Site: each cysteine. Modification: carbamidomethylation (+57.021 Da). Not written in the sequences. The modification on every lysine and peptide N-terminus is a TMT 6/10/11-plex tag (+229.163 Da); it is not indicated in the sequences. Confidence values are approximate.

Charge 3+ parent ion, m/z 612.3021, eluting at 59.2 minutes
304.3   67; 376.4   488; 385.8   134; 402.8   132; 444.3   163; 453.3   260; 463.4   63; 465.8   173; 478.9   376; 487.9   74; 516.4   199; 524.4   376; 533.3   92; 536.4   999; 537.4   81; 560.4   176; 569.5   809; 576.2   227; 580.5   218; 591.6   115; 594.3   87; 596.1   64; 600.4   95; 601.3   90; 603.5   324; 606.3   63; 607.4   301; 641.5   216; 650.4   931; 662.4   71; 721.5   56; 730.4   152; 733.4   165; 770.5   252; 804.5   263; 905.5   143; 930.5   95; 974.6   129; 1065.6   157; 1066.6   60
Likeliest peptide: METAAATCYACK - 0.99
PTMs: only the fixed ones
Error: +0.9 ppm
Bond coverage: 8 of 11
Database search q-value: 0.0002
Species: Homo sapiens
Stretches of unproven order: M1-A4
Explained peaks: 304.3 y3²⁺, 376.4 y1, 385.8 y4²⁺, 402.8 b6²⁺, 444.3 b7-H2O²⁺, 453.3 b7²⁺, 465.8 y5²⁺, 516.4 y6²⁺, 524.4 b8-H2O²⁺, 533.3 b8²⁺, 536.4 y2, 537.4 y2 13C, 607.4 y3, 641.5 b10-H2O²⁺, 650.4 b10²⁺, 662.4 b4, 721.5 b11-H2O²⁺, 730.4 b11²⁺, 733.4 b5, 770.5 y4, 804.5 b6, 905.5 b7, 930.5 y5, 1065.6 b8, 1066.6 b8 13C

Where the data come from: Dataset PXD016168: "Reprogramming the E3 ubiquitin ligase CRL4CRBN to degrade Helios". The origin of the sample is Homo sapiens. Sample details: run type: fraction series; strain: Jurkat; material: cells; health: T-cell acute lymphoblastic leukemia cell line; time: 4 hours; tmt channels: vehicle (DMSO) x3, ALV1 1 µM, ALV2 1 µM; fraction: 22. The sample was digested using trypsin. The instrument in this experiment was Orbitrap Fusion Lumos; ions were fragmented by CID. Fragment tolerance: 0.5 m/z.